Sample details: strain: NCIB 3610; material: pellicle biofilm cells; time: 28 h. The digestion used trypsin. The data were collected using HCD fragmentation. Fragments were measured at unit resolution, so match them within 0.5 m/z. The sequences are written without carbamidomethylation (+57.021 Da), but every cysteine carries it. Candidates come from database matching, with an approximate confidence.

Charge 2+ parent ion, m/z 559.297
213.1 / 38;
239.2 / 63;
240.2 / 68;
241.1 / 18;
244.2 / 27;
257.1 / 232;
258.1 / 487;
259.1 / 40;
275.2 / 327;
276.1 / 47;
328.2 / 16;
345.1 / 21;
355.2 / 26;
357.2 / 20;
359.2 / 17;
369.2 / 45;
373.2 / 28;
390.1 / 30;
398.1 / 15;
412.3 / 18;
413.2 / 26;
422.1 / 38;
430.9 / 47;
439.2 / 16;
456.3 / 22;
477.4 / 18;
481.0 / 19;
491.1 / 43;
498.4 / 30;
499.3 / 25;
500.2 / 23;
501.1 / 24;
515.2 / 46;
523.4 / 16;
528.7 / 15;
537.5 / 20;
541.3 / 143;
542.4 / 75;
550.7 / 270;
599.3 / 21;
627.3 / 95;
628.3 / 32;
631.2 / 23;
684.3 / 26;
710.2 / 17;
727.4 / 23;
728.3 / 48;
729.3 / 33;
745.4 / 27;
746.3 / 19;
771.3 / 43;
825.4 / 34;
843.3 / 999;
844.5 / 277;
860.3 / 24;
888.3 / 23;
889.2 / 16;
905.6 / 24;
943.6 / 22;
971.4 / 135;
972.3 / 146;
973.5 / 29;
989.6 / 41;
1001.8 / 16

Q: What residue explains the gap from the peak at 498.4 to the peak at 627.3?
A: The gap is 128.9, which matches glutamate (E), residue mass 129.0.

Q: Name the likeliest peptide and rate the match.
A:
- VIREETDQK, 99%

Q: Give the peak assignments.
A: y2 +QK at 275.2; y3 +D at 390.1; y4 +T at 491.1; b2 +VI at 213.1; b3 +R at 369.2; b4 +E at 498.4; b5 +E at 627.3; b6 +T at 728.3; b7 +D at 843.3; b8 +Q at 971.4; y2-H2O at 257.1; y2-NH3 at 258.1; y7-NH3 at 888.3; b7-H2O at 825.4; a5 at 599.3; b5 iso1 at 628.3; b7 iso1 at 844.5; y7-NH3 iso1 at 889.2

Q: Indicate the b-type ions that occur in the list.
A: b2, b3, b4, b5, b6, b7 and b8.

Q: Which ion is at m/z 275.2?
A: m/z 275.2 = y2; the last 2 residues (QK), charge 1+.

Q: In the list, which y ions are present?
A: y2, y3 and y4.